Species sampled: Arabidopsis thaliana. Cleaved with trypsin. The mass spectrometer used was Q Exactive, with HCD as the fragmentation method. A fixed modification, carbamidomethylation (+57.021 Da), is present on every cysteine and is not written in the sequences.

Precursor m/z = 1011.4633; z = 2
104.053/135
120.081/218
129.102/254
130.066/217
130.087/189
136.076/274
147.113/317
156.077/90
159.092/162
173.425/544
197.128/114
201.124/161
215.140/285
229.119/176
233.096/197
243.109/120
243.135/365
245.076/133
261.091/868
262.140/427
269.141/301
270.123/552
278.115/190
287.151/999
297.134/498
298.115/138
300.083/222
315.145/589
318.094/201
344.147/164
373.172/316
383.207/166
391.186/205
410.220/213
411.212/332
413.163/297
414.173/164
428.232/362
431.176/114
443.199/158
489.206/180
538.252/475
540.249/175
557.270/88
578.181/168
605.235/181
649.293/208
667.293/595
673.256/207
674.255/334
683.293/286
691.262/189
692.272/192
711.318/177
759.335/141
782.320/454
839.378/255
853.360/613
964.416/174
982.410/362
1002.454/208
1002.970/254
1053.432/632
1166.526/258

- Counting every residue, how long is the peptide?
  Residues: 17.

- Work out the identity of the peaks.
  y(1) 147.113, y(2) 262.140, y(3) 391.186, y(4) 538.252, y(5) 667.293, y(6) 782.320, y(7) 853.360, y(8) 982.410, y(9) 1053.432, y(10) 1166.526, b(2) 315.145, b(3) 428.232, b(4) 557.270, y(1)-H2O 129.102, y(1)-NH3 130.087, y(3)-H2O 373.172, y(5)-H2O 649.293, b(2)-H2O 297.134, b(2)-NH3 298.115, b(3)-H2O 410.220, b(4)-NH3 540.249, b(6)-NH3 711.318, b(7)-NH3 839.378, a(2) 287.151, parent-H2O^2 1002.454, internal LE-CO 215.140, internal NQ 243.109, internal LE 243.135, internal DE 245.076, imm(F) 120.081, imm(W) 159.092

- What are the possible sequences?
  1. QWLEGNQLAEADEFEDK - confident

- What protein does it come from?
  Heat shock 70 kDa protein 1 (HSP70-1, P22953), residues 585 to 601 (other genes whose proteins hold it: 1).

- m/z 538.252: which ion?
  m/z 538.252 is assigned as y(4), that is, the last 4 residues (FEDK), charge 1+.

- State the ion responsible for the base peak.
  m/z 287.151 corresponds to a(2), i.e. the first 2 residues (QW), charge 1+, minus CO.

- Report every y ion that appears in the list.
  y1, y2, y3, y4, y5, y6, y7, y8, y9 and y10.